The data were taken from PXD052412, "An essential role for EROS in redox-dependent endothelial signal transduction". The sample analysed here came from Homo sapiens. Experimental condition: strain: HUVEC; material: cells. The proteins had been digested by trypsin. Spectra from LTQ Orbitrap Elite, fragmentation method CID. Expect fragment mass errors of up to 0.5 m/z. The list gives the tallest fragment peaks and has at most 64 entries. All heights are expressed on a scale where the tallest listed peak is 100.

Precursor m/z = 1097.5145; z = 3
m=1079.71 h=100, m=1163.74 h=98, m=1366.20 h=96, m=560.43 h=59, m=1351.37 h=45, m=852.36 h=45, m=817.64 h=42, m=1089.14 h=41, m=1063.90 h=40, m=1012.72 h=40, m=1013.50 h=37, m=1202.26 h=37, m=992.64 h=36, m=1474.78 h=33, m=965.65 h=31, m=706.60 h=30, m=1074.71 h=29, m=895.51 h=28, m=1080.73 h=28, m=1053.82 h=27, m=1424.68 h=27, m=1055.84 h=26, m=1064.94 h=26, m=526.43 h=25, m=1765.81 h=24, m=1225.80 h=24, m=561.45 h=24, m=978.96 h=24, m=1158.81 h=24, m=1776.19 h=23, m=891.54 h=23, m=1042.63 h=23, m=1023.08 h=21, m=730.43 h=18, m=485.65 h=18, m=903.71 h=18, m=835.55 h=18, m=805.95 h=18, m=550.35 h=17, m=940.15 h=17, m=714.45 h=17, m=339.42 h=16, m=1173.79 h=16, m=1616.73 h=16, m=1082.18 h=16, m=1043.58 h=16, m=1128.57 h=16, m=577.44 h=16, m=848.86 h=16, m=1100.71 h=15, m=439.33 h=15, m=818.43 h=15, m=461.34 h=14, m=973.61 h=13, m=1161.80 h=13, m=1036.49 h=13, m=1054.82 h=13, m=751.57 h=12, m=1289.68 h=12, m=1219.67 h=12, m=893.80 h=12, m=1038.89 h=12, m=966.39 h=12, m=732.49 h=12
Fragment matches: y6+ = 560.43; y8+ +AV = 730.43; y9+ +S = 817.64; y12+ +PAD = 1100.71; y21++ = 973.61; y25++ = 1163.74; b7+ = 852.36; b8+ +L = 965.65; b27++ = 1366.20; y6+ M+1 = 561.45
Best hit: FHTSTYDLPGPEGAGPFEASQ(deam)PADSAVPATSGK, less likely, 35%; FHTSTYDLPGPEGAGPFEASQPADSAVPATSGK at M+1, less likely, 15%